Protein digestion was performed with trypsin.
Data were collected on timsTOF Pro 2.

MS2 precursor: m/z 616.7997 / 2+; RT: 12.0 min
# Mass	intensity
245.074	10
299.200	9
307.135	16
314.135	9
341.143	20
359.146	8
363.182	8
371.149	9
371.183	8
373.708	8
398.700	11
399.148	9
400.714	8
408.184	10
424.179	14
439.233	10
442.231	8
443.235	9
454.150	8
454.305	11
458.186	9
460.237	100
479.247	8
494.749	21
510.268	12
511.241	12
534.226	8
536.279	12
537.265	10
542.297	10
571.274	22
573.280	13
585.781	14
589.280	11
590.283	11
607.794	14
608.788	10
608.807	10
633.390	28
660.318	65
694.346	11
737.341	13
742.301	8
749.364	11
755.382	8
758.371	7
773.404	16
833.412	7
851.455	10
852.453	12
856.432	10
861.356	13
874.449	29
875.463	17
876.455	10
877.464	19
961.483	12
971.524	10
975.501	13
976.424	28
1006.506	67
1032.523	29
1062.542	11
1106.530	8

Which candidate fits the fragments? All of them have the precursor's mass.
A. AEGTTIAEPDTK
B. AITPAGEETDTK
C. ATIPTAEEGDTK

A; AEGTTIAEPDTK.

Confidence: 99%
Peak annotations: y(3)+ at 363.182; y(4)+ at 460.237; y(5)+ at 589.280; y(6)+ at 660.318; y(7)+ at 773.404; y(8)+ at 874.449; y(9)+ at 975.501; y(10)+ at 1032.523; b(6)+ at 573.280; y(4)-H2O+ at 442.231; y(5)-H2O+ at 571.274; y(7)-H2O+ at 755.382; y(8)-H2O+ at 856.432; y(9)-H2O++ at 479.247; b(4)-H2O+ at 341.143; prec-H2O++ at 607.794; int PDT at 314.135